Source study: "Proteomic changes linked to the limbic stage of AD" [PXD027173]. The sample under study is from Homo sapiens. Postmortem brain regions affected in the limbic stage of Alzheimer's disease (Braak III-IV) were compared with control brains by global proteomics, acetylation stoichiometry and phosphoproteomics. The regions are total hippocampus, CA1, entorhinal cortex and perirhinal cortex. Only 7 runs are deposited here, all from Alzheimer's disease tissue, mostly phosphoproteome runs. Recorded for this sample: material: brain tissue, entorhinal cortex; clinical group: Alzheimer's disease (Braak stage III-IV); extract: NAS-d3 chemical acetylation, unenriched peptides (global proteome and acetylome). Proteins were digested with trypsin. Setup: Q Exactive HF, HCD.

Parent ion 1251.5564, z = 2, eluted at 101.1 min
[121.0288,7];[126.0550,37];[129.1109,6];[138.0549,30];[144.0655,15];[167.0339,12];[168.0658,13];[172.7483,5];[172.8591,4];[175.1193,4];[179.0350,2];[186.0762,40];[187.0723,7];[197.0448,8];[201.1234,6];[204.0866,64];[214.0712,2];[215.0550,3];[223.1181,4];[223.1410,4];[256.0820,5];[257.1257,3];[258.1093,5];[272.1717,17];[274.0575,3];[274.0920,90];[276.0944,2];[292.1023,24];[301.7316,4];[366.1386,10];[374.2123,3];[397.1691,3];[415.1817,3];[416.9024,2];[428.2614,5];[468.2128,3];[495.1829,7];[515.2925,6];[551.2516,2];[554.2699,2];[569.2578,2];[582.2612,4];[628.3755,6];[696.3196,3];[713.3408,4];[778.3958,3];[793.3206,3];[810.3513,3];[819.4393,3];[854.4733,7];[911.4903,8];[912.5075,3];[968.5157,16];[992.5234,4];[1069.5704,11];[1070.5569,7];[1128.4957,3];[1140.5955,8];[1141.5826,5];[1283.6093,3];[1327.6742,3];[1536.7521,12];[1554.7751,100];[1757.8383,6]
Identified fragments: 138.0549 HexNAc fragment oxonium, 144.0655 HexNAc fragment oxonium, 168.0658 HexNAc-2H2O oxonium, 175.1193 y1, 186.0762 HexNAc-H2O oxonium, 187.0723 internal GE, 201.1234 a2, 204.0866 HexNAc oxonium, 258.1093 internal GEA, 272.1717 y2, 274.0920 NeuAc-H2O oxonium, 292.1023 NeuAc oxonium, 366.1386 HexHexNAc oxonium, 397.1691 b4-18, 415.1817 b4, 428.2614 y4, 468.2128 b5-18, 515.2925 y5, 569.2578 b6-18, 628.3755 y6, 854.4733 y8, 911.4903 y9, 968.5157 y10, 1069.5704 y11, 1140.5955 y12, 1283.6093 b14, 1554.7751 Y0, 1757.8383 Y1
Proposed peptide: EVGEATGGPELSGVPR + O-linked sugar of composition HexNAc1Hex1NeuAc2 (+947.323 Da) (site open), probability 0.90
Neutral mass: 2501.098 Da